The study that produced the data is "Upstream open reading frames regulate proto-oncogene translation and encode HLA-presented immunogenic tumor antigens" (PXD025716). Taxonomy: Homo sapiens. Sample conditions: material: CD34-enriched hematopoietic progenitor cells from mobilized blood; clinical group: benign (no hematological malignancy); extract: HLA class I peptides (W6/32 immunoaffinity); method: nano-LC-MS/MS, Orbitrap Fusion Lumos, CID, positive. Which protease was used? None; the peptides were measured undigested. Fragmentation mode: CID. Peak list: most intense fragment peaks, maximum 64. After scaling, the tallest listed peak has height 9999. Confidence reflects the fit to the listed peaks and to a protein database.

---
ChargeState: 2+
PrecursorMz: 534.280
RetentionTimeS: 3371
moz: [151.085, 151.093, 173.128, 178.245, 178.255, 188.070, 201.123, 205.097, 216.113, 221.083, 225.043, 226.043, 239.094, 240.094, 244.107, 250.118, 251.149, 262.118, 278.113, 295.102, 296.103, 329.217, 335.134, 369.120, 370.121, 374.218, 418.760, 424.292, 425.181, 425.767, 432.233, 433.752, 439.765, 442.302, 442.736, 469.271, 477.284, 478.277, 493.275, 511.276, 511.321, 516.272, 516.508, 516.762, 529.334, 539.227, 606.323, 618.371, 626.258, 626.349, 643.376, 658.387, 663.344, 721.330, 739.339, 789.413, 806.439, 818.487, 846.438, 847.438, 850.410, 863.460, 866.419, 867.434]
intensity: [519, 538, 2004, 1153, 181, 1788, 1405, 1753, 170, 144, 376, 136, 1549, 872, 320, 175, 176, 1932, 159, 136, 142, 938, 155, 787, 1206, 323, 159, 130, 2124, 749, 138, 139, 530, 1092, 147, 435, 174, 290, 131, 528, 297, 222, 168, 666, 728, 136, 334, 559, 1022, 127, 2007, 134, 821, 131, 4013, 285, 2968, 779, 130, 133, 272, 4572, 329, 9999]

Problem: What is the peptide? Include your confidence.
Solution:
  TVKISNYGW: 99%

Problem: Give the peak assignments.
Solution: 173.128 = a2+, 201.123 = b2+, 205.097 = y1+, 244.107 = y2-H2O+, 250.118 = NY-CO internal, 262.118 = y2+, 278.113 = NY internal, 329.217 = b3+, 335.134 = NYG internal, 424.292 = b4-H2O+, 425.181 = y3+, 432.233 = b8++, 442.302 = b4+, 511.321 = b5-H2O+, 529.334 = b5+, 539.227 = y4+, 626.258 = y5+, 626.349 = b6-NH3+, 643.376 = b6+, 721.330 = y6-H2O+, 739.339 = y6+, 789.413 = b7-NH3+, 806.439 = b7+, 846.438 = b8-NH3+, 847.438 = b8-NH3+ 13C, 850.410 = y7-NH3+, 863.460 = b8+, 867.434 = y7+

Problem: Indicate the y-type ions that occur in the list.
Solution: y1, y2, y3, y4, y5, y6 and y7.

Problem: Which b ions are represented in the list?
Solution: b2, b3, b4, b5, b6, b7 and b8.

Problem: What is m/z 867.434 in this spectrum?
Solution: The signal at m/z 867.434 is annotated y7+: the last 7 residues (KISNYGW), charge 1+.